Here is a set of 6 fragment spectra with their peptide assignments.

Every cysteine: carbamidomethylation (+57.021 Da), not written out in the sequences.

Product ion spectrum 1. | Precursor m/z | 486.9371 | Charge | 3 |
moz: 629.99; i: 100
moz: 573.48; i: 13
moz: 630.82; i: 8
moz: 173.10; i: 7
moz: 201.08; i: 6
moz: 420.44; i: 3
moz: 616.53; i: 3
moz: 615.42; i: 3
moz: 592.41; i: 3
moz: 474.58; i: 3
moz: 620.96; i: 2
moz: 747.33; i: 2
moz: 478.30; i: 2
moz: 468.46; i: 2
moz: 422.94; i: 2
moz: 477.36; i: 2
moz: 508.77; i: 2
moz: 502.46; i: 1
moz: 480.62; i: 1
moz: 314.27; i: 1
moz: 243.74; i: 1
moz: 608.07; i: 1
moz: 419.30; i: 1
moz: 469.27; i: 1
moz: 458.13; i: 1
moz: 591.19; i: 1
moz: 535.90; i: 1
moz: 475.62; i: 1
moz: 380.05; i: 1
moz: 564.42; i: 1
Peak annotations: 615.42 -> y5+, 573.48 -> y9++, 629.99 -> y10++ +L, 201.08 -> b2+ +SL, 620.96 -> y10-H2O++, 173.10 -> a2+
Likeliest peptide: SLLECLKEPTLR
Reliability: 0.99
Molecular formula: C63H111N17O20S
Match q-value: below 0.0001
Measured neutral mass: 1457.789 Da
Order not shown by the fragments: S1-L2, E4-K7, E8-R12

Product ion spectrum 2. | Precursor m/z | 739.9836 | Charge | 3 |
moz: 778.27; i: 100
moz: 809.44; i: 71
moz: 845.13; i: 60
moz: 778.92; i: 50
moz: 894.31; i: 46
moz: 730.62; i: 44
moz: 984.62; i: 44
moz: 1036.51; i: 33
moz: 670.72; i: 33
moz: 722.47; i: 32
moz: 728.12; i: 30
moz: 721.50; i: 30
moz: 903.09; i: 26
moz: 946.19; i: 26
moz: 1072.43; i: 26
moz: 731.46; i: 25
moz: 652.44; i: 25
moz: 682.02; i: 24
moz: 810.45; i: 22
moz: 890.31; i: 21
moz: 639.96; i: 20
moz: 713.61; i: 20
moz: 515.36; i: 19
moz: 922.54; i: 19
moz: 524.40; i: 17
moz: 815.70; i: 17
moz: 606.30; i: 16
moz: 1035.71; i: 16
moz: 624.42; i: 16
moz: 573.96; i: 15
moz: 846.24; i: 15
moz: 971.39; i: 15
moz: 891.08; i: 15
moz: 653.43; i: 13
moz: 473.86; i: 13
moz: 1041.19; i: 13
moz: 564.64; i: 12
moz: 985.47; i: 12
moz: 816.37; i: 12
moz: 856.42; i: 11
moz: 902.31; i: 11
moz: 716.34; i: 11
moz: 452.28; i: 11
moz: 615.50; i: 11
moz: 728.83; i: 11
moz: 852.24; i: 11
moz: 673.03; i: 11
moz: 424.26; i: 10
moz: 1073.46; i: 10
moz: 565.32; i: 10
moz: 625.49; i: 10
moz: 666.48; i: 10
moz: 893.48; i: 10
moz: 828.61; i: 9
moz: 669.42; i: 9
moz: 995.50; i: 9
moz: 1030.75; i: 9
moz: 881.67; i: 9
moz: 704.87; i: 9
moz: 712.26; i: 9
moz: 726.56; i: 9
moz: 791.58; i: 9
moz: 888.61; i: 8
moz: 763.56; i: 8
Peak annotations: 856.42 -> y6+, 971.39 -> y7+ +D, 1072.43 -> y8+ +T, 791.58 -> y13++, 984.62 -> y17++, 1041.19 -> y18++ +L, 473.86 -> b9++, 524.40 -> b10++ +T, 573.96 -> b11++ +V, 624.42 -> b12++ +T, 763.56 -> b14++ +DY, 893.48 -> b16++ +ME, 1073.46 -> y8+ iso1
Likeliest peptide: HLGDVDHGDTVTDYMEEER
Reliability: 0.99
Molecular formula: C91H136N26O37S
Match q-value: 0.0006
Measured neutral mass: 2216.929 Da
Order not shown by the fragments: G3-D6, H7-D9, M15-E16, E17-R19

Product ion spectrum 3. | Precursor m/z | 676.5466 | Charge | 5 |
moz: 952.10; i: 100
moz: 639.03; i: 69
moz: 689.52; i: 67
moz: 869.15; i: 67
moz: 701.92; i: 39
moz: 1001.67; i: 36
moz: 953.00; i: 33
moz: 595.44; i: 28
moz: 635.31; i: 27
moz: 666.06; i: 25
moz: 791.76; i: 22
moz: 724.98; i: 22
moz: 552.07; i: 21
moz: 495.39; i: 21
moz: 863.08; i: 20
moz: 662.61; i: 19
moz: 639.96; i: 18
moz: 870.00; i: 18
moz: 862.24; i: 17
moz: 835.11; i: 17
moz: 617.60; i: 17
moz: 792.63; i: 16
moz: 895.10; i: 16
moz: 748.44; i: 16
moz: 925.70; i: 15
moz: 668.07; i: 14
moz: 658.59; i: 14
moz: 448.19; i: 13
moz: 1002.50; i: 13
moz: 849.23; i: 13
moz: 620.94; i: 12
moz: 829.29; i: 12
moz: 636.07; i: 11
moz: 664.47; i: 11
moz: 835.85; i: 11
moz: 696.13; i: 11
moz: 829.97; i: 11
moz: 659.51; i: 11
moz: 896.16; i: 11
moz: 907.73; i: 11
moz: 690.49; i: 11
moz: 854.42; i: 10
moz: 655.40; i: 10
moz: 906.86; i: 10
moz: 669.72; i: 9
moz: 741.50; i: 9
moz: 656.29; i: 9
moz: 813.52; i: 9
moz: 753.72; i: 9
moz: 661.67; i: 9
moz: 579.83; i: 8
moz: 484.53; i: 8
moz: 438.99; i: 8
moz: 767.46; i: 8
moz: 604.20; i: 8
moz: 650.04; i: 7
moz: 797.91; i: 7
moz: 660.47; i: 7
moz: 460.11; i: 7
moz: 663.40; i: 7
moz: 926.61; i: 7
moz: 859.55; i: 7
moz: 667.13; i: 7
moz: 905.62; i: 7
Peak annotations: 748.44 -> y6+, 438.99 -> y7++ +K, 639.03 -> y11++, 689.52 -> y12++ +T, 813.52 -> b14++, 895.10 -> b15++ +Y, 952.10 -> b16++ +N, 1001.67 -> b17++ +V, 701.92 -> b18+++ +T, 859.55 -> y7-NH3+
Likeliest peptide: ADLEVLKDWMHESAYNVTSSILKPYIEAR
Reliability: 0.90
Molecular formula: C152H236N38O47S
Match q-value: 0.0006
Protein match: Mitochondrial import inner membrane translocase subunit TIM44 (CGI_10028182, K1RE54)
Measured neutral mass: 3377.697 Da
Order not shown by the fragments: A1-A14, S19-L22, P24-R29

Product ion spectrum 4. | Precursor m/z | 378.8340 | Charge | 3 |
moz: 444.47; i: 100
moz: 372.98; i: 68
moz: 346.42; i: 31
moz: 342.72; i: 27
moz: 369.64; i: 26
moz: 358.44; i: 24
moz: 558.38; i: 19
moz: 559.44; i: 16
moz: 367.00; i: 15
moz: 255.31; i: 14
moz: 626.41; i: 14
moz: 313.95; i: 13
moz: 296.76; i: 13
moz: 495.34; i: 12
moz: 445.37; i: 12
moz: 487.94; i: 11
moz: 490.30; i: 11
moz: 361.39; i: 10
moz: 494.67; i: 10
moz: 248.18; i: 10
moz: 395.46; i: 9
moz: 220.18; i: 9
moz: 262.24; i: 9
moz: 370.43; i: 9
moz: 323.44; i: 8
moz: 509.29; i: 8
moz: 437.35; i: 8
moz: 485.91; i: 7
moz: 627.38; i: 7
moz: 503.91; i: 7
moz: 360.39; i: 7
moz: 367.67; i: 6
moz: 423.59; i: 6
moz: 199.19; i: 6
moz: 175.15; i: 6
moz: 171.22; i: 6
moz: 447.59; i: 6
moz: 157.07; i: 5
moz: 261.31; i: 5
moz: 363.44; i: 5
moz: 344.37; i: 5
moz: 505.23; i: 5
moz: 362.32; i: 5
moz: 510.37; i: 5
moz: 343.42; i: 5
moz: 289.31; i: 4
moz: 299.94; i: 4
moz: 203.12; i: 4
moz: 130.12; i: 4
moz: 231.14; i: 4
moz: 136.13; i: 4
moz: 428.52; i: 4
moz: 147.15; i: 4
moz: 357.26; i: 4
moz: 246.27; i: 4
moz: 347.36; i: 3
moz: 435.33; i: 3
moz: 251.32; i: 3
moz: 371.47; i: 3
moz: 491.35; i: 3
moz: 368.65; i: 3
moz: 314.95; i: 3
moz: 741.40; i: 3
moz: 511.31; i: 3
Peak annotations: 147.15 -> y1+ +K, 262.24 -> y2+ +D, 490.30 -> y4+ +VE, 444.47 -> y7++ +PYH, 296.76 -> y7+++, 487.94 -> y8++ +S, 248.18 -> b2+ +CS, 323.44 -> b5++ +PYH, 437.35 -> b7++ +VE, 494.67 -> b8++ +D, 220.18 -> a2+, 136.13 -> imm. Y, 491.35 -> y4+ iso1
Likeliest peptide: CSPYHVEDK
Reliability: 0.99
Molecular formula: C48H71N13O17S
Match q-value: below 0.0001
Measured neutral mass: 1133.480 Da
Order not shown by the fragments: P3-H5, V6-E7

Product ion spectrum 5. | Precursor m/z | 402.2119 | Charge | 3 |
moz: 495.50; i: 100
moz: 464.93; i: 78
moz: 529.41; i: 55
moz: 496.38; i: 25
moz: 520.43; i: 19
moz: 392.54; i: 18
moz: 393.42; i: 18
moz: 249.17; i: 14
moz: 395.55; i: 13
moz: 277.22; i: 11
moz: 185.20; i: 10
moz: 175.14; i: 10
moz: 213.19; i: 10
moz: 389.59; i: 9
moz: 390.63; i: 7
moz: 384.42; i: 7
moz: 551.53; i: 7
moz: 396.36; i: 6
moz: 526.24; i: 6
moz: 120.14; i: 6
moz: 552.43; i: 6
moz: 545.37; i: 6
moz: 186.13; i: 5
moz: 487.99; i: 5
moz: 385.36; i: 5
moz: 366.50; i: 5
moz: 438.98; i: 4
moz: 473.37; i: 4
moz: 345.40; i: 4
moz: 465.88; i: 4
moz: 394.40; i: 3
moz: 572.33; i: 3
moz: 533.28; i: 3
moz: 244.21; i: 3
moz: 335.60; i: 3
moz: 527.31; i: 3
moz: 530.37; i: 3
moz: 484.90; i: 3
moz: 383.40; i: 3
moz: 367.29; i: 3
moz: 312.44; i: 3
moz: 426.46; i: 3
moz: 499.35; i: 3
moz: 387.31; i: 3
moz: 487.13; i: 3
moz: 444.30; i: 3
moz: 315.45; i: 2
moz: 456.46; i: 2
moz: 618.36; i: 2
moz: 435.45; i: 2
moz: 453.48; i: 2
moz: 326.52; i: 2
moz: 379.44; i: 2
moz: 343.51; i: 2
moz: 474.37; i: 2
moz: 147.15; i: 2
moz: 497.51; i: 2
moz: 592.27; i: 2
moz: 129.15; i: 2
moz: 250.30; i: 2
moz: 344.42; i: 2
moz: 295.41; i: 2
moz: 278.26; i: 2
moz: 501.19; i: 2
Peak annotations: 315.45 -> y3+ +APK, 464.93 -> y8++, 529.41 -> y9++ +E, 277.22 -> b2+ +FE, 392.54 -> b3+ +D, 520.43 -> b4+ +Q, 249.17 -> a2+
Likeliest peptide: FEDQIKEAPK
Reliability: 0.99
Molecular formula: C54H85N13O18
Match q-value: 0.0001
Measured neutral mass: 1203.614 Da
Order not shown by the fragments: I5-E7, A8-K10

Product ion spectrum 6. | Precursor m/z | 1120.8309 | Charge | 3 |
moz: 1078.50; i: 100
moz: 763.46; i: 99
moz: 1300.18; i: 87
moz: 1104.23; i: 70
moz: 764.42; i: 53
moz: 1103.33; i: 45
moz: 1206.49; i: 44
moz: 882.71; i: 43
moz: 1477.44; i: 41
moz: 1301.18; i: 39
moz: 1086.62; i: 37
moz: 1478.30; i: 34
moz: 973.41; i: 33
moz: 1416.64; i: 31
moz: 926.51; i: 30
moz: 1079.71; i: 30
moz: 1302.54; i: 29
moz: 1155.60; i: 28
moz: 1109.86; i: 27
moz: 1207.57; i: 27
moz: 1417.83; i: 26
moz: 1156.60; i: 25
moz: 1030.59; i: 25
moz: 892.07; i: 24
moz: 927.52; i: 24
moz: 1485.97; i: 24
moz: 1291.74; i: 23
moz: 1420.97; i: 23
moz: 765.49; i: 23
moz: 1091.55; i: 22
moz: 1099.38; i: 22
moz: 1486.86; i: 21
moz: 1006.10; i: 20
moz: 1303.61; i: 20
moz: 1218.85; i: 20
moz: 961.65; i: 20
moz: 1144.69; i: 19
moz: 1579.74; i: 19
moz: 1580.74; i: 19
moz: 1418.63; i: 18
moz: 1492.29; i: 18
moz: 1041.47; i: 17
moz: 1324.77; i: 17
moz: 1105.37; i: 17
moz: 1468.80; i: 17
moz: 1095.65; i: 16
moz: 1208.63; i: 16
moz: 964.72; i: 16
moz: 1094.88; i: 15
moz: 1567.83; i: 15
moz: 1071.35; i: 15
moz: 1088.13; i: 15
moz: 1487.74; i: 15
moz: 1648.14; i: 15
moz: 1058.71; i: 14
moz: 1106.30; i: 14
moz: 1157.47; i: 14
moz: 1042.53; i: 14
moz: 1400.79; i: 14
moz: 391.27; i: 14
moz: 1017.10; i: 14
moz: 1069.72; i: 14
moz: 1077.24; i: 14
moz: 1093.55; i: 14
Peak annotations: 391.27 -> y3+ +PFK, 763.46 -> y7+, 926.51 -> y8+ +Y, 1041.47 -> y9+ +D, 1155.60 -> y10+ +N, 1302.54 -> y11+ +F, 1416.64 -> y12+ +N, 1579.74 -> y13+ +Y, 1400.79 -> y24++, 1088.13 -> y28+++, 1091.55 -> b10+, 1206.49 -> b11+ +D, 1567.83 -> b14+ +PTY, 973.41 -> b17++ +DVY, 1103.33 -> b19++ +NF, 1485.97 -> b26++, 882.71 -> b16-H2O++, 764.42 -> y7+ iso1, 1042.53 -> y9+ iso1, 1156.60 -> y10+ iso1, 1207.57 -> b11+ iso1, 1417.83 -> y12+ iso1, 1580.74 -> y13+ iso1
Likeliest peptide: VKFDANGDIMDPTYDVYNFNDYPGSMPFK
Reliability: 0.90
Molecular formula: C153H214N34O48S2
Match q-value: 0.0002
Measured neutral mass: 3359.471 Da
Order not shown by the fragments: K2-A5, N6-M10, P12-Y14, D15-V16, P23-M26, P27-K29

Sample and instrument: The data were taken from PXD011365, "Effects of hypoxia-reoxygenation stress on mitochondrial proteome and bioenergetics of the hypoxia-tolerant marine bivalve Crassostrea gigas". The sample material stems from Magallana gigas. The sample was digested using trypsin. Fragment masses are of low resolution, good to about 0.5 m/z.